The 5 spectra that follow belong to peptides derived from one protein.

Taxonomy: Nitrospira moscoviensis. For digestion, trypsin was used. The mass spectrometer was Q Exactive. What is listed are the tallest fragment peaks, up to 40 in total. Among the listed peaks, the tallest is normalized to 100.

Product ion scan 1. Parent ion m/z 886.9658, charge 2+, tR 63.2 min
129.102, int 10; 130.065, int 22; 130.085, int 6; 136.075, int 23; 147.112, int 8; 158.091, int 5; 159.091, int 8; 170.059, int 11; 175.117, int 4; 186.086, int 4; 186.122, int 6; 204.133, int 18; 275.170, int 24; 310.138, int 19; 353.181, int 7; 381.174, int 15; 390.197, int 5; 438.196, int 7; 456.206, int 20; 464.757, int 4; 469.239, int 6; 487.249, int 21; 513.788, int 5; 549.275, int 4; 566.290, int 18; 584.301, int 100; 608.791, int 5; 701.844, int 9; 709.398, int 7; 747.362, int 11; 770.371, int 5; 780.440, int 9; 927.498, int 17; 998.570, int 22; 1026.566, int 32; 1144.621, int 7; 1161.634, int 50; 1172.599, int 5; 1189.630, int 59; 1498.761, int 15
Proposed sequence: RPLNVEAFVYPPDAGK 0.99
Fragment annotation:
147.112 y1+
204.133 y2+
275.170 y3+
390.197 y4+
487.249 y5+
584.301 y6+
747.362 y7+
709.398 b6+
780.440 b7+
927.498 b8+
1026.566 b9+
513.788 b9++
1189.630 b10+
1498.761 b13+
129.102 y1-H2O+
130.085 y1-NH3+
186.122 y2-H2O+
469.239 y5-H2O+
566.290 y6-H2O+
1172.599 b10-NH3+
998.570 a9+
1161.634 a10+
310.138 internal PPD
381.174 internal PPDA
438.196 internal PPDAG
136.075 immonium Y

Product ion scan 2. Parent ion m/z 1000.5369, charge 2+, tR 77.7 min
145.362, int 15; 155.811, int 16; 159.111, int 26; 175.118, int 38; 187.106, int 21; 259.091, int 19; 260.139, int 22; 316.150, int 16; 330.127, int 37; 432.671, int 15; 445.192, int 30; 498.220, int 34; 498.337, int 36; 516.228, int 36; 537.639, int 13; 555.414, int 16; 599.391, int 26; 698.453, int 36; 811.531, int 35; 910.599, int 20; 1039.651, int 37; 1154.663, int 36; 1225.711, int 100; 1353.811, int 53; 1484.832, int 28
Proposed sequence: SVEEAMKADEVIVTPLIR 0.99
Fragment annotation:
175.118 y1+
498.337 y4+
599.391 y5+
698.453 y6+
811.531 y7+
910.599 y8+
1039.651 y9+
1154.663 y10+
1225.711 y11+
1353.811 y12+
1484.832 y13+
187.106 b2+
316.150 b3+
445.192 b4+
516.228 b5+
498.220 b5-H2O+
159.111 a2+
259.091 internal EE
260.139 internal MK
330.127 internal EEA

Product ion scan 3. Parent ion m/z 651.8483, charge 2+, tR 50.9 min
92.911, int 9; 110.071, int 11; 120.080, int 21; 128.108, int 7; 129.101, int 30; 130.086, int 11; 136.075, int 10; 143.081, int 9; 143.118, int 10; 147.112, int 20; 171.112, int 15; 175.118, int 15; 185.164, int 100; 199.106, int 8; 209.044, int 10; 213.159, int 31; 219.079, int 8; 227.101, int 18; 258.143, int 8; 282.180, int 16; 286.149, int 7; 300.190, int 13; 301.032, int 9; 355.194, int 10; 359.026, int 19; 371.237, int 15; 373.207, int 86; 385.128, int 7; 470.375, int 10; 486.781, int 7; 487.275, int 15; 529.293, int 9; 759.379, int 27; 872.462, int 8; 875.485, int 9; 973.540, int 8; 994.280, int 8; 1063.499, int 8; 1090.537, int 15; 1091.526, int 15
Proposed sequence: LVSMITEGVPEK 0.99
Fragment annotation:
147.112 y1+
373.207 y3+
529.293 y5+
759.379 y7+
872.462 y8+
1090.537 y10+
213.159 b2+
300.190 b3+
129.101 y1-H2O+
130.086 y1-NH3+
258.143 y2-H2O+
355.194 y3-H2O+
282.180 b3-H2O+
185.164 a2+
199.106 internal PE-CO
219.079 internal SM
227.101 internal PE

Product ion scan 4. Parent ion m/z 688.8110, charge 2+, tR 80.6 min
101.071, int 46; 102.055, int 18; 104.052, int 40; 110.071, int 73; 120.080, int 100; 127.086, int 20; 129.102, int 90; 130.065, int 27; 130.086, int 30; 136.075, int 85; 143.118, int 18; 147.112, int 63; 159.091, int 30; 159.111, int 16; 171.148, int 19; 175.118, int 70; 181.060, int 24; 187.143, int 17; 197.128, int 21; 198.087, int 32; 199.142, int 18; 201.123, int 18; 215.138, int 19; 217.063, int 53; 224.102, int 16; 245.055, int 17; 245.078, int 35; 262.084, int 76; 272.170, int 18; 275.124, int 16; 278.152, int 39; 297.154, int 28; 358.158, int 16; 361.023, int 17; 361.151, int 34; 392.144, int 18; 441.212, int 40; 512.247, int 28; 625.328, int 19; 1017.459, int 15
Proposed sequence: M[Oxidation]NVDEFLAYMK 0.99
Fragment annotation:
147.112 y1+
278.152 y2+
441.212 y3+
512.247 y4+
625.328 y5+
262.084 b2+
361.151 b3+
129.102 y1-H2O+
130.086 y1-NH3+
198.087 b2-CH4SO+
245.055 b2-NH3+
297.154 b3-CH4SO+
392.144 internal DEF
102.055 immonium E
104.052 immonium M
120.080 immonium F
136.075 immonium Y

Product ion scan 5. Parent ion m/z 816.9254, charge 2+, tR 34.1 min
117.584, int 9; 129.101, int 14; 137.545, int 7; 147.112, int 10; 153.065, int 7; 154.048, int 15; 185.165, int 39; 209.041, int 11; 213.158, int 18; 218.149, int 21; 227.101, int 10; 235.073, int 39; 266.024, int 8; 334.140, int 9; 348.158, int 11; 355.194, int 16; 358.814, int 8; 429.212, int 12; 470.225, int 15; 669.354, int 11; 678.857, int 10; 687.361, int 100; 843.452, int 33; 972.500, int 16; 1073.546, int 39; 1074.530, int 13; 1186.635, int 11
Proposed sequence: LVSM[Oxidation]ITEGVPEKDAK 0.99
Fragment annotation:
147.112 y1+
218.149 y2+
687.361 y6+
843.452 y8+
972.500 y9+
1073.546 y10+
1186.635 y11+
213.158 b2+
129.101 y1-H2O+
669.354 y6-H2O+
429.212 b4-H2O+
185.165 a2+
227.101 internal PE
235.073 internal SM[Oxidation]
334.140 internal VSM[Oxidation]
348.158 internal SM[Oxidation]I
355.194 internal PEK
470.225 internal PEKD

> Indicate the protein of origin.
ATP citrate lyase, alpha subunit (aclA, A0A0K2G940).

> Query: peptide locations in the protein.
RPLNVEAFVYPPDAGK (35-50), LVSMITEGVPEK (106-117), LVSMITEGVPEKDAK (106-120), SVEEAMKADEVIVTPLIR (339-356), MNVDEFLAYMK (469-479).

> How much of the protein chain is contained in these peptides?
60 of 606 amino acid residues (10%).